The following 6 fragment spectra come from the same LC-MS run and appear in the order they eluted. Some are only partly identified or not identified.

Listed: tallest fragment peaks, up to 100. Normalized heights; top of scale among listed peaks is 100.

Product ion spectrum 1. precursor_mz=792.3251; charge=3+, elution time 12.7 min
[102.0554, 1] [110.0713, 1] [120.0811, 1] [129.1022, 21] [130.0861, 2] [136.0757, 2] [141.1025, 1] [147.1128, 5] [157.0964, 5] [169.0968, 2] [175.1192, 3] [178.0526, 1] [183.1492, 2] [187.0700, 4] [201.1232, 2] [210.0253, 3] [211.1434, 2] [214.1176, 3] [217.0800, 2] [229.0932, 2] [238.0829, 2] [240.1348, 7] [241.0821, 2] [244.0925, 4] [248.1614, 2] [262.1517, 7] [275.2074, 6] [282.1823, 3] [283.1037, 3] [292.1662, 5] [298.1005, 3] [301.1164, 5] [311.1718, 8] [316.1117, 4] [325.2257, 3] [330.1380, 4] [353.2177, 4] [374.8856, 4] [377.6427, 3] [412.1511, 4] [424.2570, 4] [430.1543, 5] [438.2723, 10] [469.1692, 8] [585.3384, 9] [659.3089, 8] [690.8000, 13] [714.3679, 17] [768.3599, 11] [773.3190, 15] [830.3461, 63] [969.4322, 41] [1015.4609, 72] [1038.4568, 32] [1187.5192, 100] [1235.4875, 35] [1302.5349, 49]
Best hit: GVGGGEEEGGGGEDGDGEDEFYKK at M+1
Probability correct: 0.99
Modified residues: none
Explained intensity: 64%
Order taken from the database: G1-V2, G4-E8, G11-E13, G15-D16, G17-D19
Marked peaks: 1187.5192 = y10; 1015.4609 = y8; 830.3461 = y16^2; 1302.5349 = y11; 129.1022 = a2; 714.3679 = y5; 773.3190 = y14^2; 438.2723 = y3; 585.3384 = y4; 275.2074 = y2; 157.0964 = b2; 301.1164 = int(GGGE); 147.1128 = y1; 292.1662 = int(YK); 187.0700 = int(GE); 244.0925 = int(GGE); 316.1117 = int(GEE); 298.1005 = int(GEE-18); 214.1176 = b3; 130.0861 = y1-17; 229.0932 = int(GGGG); 136.0757 = Y immonium; 120.0811 = F immonium; 102.0554 = E immonium

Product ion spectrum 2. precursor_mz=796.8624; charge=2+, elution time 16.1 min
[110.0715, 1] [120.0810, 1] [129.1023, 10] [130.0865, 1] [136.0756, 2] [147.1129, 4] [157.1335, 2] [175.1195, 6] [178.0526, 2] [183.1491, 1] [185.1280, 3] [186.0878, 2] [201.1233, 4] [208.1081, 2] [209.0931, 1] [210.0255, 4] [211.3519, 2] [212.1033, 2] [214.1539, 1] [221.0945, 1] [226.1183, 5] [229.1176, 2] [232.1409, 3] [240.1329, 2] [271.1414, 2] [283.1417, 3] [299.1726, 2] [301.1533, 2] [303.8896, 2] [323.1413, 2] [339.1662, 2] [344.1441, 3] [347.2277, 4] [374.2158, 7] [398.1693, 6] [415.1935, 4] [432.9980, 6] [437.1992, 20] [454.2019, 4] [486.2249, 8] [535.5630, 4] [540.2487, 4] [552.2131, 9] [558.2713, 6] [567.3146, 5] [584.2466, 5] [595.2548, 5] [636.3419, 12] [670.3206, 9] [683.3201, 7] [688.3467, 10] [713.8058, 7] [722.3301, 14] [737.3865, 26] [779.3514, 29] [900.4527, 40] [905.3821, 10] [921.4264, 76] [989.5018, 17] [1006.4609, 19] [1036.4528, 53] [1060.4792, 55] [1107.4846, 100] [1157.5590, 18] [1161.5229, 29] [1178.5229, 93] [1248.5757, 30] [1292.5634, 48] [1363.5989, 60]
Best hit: VEDSTC[Carbamidomethyl]YTYVAAGR at M+1
Probability correct: 0.99
Modified residues: carbamidomethylation on C6
Explained intensity: 30%
Order taken from the database: V1-E2, Y9-V10
Marked peaks: 1363.5989 = y12; 1060.4792 = y9; 900.4527 = y8; 1248.5757 = y11; 1161.5229 = y10; 737.3865 = y7; 636.3419 = y6; 374.2158 = y4; 175.1195 = y1; 201.1233 = a2; 232.1409 = y2; 344.1441 = b3; 229.1176 = b2; 136.0756 = Y immonium; 299.1726 = int(VAAG)

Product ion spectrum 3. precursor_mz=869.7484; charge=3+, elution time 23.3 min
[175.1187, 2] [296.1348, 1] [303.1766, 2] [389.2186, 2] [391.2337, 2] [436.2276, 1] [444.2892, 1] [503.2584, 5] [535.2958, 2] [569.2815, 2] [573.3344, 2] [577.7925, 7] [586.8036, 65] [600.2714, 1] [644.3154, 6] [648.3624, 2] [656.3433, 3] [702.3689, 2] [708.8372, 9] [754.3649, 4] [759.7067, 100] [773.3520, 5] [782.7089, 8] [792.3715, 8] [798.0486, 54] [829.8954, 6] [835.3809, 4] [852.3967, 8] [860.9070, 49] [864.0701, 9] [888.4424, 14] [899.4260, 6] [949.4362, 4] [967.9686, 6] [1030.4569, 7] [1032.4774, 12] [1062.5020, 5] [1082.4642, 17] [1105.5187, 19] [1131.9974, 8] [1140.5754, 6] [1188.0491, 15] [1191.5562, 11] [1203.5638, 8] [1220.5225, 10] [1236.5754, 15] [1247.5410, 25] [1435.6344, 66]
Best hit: SQN[Deamidated]GREYLLEEDQRGEEEVVAR
Probability correct: 0.90
Modified residues: deamidation on N3
Explained intensity: 68%
Order taken from the database: S1-Q2, G4-R5, Y7-L8, Q13-R14, G15-E16, V20-A21
Marked peaks: 759.7067 = y19^3; 1435.6344 = b12; 586.8036 = y10^2; 798.0486 = y20^3; 1082.4642 = b18^2; 1188.0491 = y20-17^2; 888.4424 = y8; 1032.4774 = y17^2; 1191.5562 = b10; 864.0701 = p-17^3; 708.8372 = y12^2; 1131.9974 = b19^2; 577.7925 = y10-18^2; 644.3154 = y11^2; 967.9686 = y16^2; 829.8954 = y14^2; 1062.5020 = b9; 773.3520 = y13^2; 949.4362 = b8; 175.1187 = y1; 702.3689 = y6; 573.3344 = y5; 444.2892 = y4

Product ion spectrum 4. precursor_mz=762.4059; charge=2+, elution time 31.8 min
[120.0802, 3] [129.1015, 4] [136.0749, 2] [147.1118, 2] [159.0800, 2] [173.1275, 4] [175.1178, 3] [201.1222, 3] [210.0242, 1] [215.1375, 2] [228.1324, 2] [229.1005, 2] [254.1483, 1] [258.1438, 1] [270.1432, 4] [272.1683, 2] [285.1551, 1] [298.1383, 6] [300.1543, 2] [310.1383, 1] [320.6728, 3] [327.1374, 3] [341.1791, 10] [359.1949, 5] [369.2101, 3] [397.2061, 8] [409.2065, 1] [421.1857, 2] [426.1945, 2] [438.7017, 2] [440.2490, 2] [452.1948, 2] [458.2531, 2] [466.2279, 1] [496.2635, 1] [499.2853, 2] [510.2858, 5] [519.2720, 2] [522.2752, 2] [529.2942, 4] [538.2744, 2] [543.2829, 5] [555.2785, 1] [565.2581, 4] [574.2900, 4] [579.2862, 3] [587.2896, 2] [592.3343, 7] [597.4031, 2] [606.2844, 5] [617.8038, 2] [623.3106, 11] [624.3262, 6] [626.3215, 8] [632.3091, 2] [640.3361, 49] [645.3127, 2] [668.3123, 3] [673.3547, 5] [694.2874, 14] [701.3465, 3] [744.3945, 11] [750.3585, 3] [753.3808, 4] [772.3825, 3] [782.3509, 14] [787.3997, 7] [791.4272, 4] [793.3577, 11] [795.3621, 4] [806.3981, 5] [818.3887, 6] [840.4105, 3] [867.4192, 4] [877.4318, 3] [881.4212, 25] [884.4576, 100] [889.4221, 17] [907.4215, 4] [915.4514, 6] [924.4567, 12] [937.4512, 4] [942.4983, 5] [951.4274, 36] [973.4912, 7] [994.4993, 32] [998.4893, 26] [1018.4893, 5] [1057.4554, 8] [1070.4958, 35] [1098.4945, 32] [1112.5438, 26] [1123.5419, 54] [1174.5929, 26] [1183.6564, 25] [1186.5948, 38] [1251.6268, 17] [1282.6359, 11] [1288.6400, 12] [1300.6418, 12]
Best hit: TGLKEIVNWSYGR at M+1
Probability correct: 0.99
Modified residues: none
Explained intensity: 19%
Order taken from the database: T1-L3, W9-G12
Marked peaks: 1123.5419 = y9; 994.4993 = y8; 881.4212 = y7; 1251.6268 = y10; 782.3509 = y6; 626.3215 = y10^2; 753.3808 = p-17^2; 529.2942 = b5; 175.1178 = y1; 668.3123 = y5; 136.0749 = Y immonium; 617.8038 = y10-17^2; 254.1483 = b3-18

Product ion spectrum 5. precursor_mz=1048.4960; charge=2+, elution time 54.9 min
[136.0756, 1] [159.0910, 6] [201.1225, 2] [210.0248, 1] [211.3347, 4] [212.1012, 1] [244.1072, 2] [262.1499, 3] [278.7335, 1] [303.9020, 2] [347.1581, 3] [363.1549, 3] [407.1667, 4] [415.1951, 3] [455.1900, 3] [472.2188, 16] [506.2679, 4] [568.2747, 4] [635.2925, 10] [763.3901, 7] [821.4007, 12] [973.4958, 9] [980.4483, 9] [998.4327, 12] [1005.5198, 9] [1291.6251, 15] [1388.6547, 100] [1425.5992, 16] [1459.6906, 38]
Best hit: DLWGYAPNENLSVEDMLK at M+2
Probability correct: 0.90
Modified residues: none
Explained intensity: 72%
Order taken from the database: D1-W3, N8-L11, S12-V13, D15-K18
Marked peaks: 1388.6547 = y12; 1459.6906 = b13; 472.2188 = b4; 1291.6251 = y11; 821.4007 = y7; 635.2925 = b5; 159.0910 = W immonium; 506.2679 = y4; 568.2747 = int(PNENL); 415.1951 = b3; 455.1900 = int(PNEN); 201.1225 = a2; 244.1072 = int(WG); 212.1012 = int(PN); 136.0756 = Y immonium

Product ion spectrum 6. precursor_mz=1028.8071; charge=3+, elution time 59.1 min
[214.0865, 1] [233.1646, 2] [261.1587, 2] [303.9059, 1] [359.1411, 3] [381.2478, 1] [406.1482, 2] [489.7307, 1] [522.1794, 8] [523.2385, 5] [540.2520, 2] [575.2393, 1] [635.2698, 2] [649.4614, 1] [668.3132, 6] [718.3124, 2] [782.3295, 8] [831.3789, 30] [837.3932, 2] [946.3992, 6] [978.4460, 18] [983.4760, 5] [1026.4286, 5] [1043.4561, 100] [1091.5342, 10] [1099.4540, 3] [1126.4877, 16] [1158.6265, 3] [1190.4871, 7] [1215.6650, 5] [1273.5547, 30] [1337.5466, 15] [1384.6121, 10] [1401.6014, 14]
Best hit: FIYDQDPVIASVGDVQFM[Oxidation]PDYQW[Dioxidation]FR
Probability correct: 0.40
Marked peaks: 1043.4561 = y7; 1273.5547 = y9-64; 831.3789 = y5; 978.4460 = b8; 1126.4877 = y8-64; 1337.5466 = y9; 1091.5342 = b9; 522.1794 = int(YDQD); 782.3295 = b6; 1190.4871 = y8; 946.3992 = y6; 668.3132 = y4; 1026.4286 = y7-17; 233.1646 = a2; 540.2520 = y3; 261.1587 = b2; 381.2478 = int(PVIA)

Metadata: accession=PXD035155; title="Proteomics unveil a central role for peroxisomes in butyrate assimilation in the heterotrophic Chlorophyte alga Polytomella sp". Taxon: Polytomella sp. SAG 198.80. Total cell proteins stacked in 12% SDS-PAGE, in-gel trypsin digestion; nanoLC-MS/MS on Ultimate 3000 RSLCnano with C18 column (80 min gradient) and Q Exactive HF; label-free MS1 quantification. Recorded for this sample: strain: SAG 198.80; material: cells; medium: HAP medium with acetate (1 gC/L); time: exponential growth phase. For digestion, trypsin was used. Instrument | Q Exactive HF.